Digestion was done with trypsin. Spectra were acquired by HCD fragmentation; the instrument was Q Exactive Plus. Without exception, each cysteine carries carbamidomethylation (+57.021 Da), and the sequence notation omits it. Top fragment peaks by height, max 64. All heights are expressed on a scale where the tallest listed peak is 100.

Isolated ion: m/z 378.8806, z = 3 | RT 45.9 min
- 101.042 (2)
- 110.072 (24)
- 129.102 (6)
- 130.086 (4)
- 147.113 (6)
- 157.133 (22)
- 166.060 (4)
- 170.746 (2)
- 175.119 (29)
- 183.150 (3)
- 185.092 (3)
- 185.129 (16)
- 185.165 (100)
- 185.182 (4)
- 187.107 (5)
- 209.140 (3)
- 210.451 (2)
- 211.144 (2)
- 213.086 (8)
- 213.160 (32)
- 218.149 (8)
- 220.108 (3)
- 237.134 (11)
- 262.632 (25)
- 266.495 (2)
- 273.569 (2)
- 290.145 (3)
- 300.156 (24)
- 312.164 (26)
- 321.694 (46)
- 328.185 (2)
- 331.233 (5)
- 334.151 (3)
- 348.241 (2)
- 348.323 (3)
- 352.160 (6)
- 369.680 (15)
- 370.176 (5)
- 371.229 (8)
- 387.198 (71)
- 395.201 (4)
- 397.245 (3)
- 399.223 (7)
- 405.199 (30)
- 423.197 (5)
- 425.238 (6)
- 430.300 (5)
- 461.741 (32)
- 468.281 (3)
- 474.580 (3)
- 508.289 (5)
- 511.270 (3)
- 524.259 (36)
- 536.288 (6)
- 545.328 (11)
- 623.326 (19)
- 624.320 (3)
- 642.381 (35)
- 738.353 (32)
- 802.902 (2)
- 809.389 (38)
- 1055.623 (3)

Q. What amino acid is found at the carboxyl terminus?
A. Residue: arginine (R).

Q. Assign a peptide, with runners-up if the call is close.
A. IVLADVHPDR (very high, 99%)

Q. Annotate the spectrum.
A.
110.072,Imm-H
157.133,internal LA-28
175.119,y1
185.092,internal PD-28
185.129,internal LA
185.165,a2
209.140,internal VH-28
213.086,internal PD
213.160,b2
237.134,internal VH
262.632,y4^2
290.145,y2
300.156,internal LAD
312.164,y5^2
352.160,internal DVH
369.680,y6^2
370.176,y3-17
387.198,y3
399.223,internal VLAD
405.199,y7^2
423.197,internal ADVH
461.741,y8^2
511.270,y9^2
524.259,y4
623.326,y5
738.353,y6
809.389,y7

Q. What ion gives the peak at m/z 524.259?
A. The ion y4 accounts for m/z 524.259: the last 4 residues (HPDR), charge 1+.

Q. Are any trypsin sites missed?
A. Missed sites: 0.